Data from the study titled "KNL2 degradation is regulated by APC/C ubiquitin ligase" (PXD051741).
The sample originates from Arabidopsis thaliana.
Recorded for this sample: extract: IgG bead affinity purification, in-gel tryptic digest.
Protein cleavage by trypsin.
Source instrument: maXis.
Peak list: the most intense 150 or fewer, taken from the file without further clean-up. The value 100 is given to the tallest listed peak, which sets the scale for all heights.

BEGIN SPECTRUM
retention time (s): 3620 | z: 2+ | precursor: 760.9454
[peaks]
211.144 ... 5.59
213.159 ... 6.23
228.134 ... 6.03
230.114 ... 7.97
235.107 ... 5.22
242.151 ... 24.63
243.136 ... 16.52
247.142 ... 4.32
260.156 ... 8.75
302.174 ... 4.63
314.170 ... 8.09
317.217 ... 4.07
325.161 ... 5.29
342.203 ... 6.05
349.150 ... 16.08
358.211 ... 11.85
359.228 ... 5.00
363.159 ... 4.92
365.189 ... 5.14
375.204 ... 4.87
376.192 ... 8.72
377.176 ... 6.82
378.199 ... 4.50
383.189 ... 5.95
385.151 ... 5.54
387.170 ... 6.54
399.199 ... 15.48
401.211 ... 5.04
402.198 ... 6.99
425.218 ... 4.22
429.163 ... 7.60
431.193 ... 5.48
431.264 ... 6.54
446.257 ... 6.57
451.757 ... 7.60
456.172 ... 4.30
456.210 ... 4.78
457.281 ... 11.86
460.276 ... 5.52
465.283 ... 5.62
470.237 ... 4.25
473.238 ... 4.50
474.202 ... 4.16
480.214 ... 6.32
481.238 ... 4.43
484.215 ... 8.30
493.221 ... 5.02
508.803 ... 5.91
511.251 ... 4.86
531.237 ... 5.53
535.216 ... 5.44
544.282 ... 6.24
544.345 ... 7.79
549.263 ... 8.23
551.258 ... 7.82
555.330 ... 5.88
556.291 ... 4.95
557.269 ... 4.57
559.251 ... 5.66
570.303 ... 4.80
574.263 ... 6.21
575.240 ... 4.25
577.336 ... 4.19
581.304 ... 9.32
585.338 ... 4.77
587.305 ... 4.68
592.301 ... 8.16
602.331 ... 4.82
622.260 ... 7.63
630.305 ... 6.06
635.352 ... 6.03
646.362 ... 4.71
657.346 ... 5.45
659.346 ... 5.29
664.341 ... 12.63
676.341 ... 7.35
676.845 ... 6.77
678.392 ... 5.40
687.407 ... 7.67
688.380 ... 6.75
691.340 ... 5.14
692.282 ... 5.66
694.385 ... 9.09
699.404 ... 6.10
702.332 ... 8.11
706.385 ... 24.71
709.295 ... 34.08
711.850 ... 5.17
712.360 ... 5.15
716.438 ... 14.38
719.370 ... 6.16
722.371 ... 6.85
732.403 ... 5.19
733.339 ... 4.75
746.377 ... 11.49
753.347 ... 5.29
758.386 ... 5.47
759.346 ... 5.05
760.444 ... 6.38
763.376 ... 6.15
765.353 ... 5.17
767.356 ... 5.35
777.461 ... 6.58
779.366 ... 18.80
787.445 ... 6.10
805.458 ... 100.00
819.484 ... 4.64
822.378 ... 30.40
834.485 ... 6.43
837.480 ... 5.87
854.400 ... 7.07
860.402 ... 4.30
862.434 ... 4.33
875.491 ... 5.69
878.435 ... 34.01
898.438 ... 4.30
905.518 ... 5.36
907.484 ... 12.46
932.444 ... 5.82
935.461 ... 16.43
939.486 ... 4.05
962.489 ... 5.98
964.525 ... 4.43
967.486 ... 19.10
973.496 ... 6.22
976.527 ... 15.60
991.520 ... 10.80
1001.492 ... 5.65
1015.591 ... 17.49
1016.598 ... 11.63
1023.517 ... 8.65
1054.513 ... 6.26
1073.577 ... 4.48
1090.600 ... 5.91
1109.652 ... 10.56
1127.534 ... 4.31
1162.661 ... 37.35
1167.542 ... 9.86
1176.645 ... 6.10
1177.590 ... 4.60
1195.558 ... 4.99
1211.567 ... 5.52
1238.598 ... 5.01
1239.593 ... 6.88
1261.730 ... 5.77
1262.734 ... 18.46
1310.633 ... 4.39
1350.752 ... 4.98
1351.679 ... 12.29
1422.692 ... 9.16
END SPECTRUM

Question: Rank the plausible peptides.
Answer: VVIEHGAVPIFVQL (confidence 0.99)

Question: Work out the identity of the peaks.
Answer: 260.156 is y_2, 359.228 is y_3, 716.438 is y_6, 635.352 is b_6, 706.385 is b_7, 805.458 is b_8, 451.757 is b_9²⁺, 1015.591 is b_10, 1162.661 is b_11, 1261.730 is b_12, 242.151 is y_2-H2O, 243.136 is y_2-NH3, 342.203 is y_3-NH3, 699.404 is y_6-NH3, 688.380 is b_7-H2O, 787.445 is b_8-H2O, 678.392 is a_7, 777.461 is a_8, 228.134 is internal GAV, 358.211 is internal PIF, 375.204 is internal FVQ, 457.281 is internal VPIF, 585.338 is internal PIFVQ, 1016.598 is b_10 M+1